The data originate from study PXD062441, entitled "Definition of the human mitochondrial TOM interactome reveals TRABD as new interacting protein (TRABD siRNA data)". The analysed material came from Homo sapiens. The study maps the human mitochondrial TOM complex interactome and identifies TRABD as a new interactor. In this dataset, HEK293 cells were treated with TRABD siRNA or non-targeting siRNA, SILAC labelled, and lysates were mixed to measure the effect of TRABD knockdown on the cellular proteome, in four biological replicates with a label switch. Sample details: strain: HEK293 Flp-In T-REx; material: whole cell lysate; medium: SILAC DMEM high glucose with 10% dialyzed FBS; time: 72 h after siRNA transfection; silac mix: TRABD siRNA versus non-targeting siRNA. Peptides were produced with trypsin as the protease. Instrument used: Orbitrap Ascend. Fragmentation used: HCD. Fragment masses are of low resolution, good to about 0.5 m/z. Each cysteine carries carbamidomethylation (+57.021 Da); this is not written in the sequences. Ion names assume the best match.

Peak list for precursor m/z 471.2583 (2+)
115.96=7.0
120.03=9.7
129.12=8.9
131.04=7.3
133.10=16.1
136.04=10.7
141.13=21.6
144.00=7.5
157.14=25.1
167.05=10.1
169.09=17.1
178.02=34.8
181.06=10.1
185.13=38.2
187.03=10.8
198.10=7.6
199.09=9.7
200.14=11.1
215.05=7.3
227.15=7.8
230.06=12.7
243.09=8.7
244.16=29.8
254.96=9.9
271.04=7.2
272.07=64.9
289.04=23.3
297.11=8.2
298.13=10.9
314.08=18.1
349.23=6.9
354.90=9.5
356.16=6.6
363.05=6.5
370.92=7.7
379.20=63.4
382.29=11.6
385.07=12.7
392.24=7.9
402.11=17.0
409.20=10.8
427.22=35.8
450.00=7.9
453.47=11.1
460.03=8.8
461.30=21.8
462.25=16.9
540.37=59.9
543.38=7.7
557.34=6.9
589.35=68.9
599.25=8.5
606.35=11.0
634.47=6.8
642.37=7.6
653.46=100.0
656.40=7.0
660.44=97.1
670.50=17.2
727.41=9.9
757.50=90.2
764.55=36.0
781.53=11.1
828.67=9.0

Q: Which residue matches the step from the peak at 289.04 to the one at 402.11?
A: Subtraction gives 113.07, which matches the residue mass of leucine or isoleucine (L/I) (113.08).

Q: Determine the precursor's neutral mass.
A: 940.502 Da, from (m/z − 1.00728) × 2.

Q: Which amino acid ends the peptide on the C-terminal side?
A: R = arginine.

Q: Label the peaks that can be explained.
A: 185.13 y1 | 314.08 y2 | 427.22 y3 | 540.37 y4 | 653.46 y5 | 781.53 y6 | 289.04 b2 | 402.11 b3 | 757.50 b6 | 167.05 y1-H2O | 297.11 y2-NH3 | 409.20 y3-H2O | 271.04 b2-H2O | 272.07 b2-NH3 | 385.07 b3-NH3 | 133.10 a1

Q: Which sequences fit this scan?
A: CQLLLER[+10.0083] (secure, 99%)

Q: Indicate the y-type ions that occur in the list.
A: y1, y2, y3, y4, y5 and y6.